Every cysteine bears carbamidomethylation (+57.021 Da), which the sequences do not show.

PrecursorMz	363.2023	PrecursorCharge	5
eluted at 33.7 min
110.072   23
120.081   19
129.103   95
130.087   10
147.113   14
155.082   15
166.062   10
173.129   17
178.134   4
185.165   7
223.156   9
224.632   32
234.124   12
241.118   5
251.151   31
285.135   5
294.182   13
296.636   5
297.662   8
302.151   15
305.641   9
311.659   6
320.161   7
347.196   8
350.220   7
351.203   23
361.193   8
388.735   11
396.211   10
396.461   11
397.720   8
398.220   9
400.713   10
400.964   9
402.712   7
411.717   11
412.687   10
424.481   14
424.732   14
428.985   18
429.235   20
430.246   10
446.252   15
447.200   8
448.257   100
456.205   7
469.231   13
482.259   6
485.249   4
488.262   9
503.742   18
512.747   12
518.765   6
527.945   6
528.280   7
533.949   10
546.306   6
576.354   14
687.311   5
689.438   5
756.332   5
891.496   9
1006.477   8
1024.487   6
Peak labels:
| m/z | ion |
|---|---|
| 147.113 | y1+ +K |
| 294.182 | y2+ +F |
| 351.203 | y3+ +G |
| 448.257 | y4+ +P |
| 224.632 | y4++ |
| 576.354 | y5+ +K |
| 689.438 | y6+ +L |
| 388.735 | y7++ +S |
| 891.496 | y8+ +D |
| 446.252 | y8++ |
| 546.306 | y10++ +TV |
| 488.262 | y13+++ +FSH |
| 533.949 | y14+++ +H |
| 350.220 | b3+ +VLH |
| 361.193 | b6++ +FSH |
| 411.717 | b7++ +T |
| 518.765 | b9++ +VD |
| 129.103 | y1-H2O+ |
| 130.087 | y1-NH3+ |
| 430.246 | y4-H2O+ |
| 402.712 | b7-H2O++ |
| 185.165 | a2+ |
| 155.082 | int PG |
| 223.156 | int LH-CO |
| 251.151 | int LH |
| 285.135 | int HF |
| 302.151 | int PGF |
| 398.220 | int LHF |
| 485.249 | int LHFS |
| 110.072 | imm. H |
| 120.081 | imm. F |
Proposed sequence: VLHFSHTVDSLKPGFK - near certain, 99%
Molecular formula: C85H130N22O22; Share of listed intensity explained: 64%

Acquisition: The sample derives from Homo sapiens. The enzyme used for digestion was trypsin. The experiment used HCD for fragmentation.